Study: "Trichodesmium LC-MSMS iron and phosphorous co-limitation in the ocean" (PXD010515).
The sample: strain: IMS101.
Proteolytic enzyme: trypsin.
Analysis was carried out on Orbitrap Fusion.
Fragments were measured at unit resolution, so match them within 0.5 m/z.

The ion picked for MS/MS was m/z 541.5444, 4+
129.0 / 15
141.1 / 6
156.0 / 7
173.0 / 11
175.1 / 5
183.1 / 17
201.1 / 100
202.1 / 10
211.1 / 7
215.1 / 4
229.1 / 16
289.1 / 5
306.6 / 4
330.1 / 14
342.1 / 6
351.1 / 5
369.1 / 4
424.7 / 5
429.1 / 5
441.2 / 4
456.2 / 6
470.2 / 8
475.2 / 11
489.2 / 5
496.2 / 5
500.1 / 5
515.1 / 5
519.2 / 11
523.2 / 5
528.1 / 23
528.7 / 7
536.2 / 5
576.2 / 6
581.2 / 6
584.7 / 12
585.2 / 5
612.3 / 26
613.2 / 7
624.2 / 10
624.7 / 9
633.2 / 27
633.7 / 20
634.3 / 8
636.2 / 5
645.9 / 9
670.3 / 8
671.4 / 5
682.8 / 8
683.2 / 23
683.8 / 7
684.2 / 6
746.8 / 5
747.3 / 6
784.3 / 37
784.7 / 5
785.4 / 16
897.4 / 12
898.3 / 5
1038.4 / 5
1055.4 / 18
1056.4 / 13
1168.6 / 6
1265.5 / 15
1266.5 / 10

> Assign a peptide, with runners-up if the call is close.
  DIAEELKVPLGTLTAHWNR, 0.99

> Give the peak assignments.
175.1 y1, 201.1 a2, 211.1 b2-H2O, 229.1 b2, 289.1 y2, 306.6 y4++, 342.1 y5++, 429.1 b4, 475.2 y3, 489.2 b9-H2O++, 519.2 y9-H2O++, 528.1 y9++, 584.7 y10++, 612.3 y4, 613.2 y4 isotope, 624.2 y11-H2O++, 633.2 y11++, 645.9 y17+++, 682.8 y12++, 683.2 y5, 746.8 y13++, 784.3 y6, 897.4 y7, 1038.4 y9-NH3, 1055.4 y9, 1056.4 y9 isotope, 1168.6 y10, 1265.5 y11

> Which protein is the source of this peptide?
Sigma-70 family RNA polymerase sigma factor (Tery_4961, Q10V49), residues 208 to 226.